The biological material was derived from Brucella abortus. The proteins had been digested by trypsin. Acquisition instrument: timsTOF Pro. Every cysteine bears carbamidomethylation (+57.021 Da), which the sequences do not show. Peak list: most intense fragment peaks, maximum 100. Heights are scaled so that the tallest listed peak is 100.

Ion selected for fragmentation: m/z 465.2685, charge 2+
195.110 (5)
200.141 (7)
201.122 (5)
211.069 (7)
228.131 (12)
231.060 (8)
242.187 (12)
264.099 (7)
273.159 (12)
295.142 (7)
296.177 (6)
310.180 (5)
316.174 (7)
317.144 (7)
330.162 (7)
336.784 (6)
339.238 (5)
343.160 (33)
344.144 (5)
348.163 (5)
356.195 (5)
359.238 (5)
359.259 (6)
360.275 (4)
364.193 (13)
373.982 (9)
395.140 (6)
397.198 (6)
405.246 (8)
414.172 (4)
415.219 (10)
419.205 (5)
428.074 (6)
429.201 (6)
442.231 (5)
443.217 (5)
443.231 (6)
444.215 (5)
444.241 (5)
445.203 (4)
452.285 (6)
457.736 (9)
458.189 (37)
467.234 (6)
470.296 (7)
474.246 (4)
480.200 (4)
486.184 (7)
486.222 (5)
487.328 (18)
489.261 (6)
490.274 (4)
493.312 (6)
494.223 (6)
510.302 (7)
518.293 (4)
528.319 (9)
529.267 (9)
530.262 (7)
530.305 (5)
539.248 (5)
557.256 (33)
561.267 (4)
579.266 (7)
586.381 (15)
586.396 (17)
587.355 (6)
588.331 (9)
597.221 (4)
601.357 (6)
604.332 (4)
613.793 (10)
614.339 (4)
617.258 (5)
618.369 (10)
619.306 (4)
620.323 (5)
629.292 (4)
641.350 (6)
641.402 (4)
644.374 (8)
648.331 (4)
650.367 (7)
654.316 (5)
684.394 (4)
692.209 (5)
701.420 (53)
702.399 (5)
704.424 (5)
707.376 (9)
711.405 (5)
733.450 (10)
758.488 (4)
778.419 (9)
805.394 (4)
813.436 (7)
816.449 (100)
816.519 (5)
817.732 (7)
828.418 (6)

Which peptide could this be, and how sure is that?
LDDVQVIK (firm)

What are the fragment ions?
201.12 (a2); 242.19 (y2-H2O); 343.16 (int DVQ); 344.14 (b3); 359.26 (y3); 415.22 (a4); 442.23 (int DVQV); 443.22 (b4); 458.19 (int DDVQ); 470.30 (y4-NH3); 487.33 (y4); 586.40 (y5); 684.39 (y6-NH3); 701.42 (y6); 816.45 (y7)

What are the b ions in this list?
b3 and b4.

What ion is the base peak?
The peak at m/z 816.449 is assigned to y7, which represents the last 7 residues (DDVQVIK), charge 1+.

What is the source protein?
Putative binding protein BruAb2_1122 (BruAb2_1122, Q576E1), residues 149 to 156.

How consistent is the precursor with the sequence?
Computed m/z 465.2687, giving -0.5 ppm error.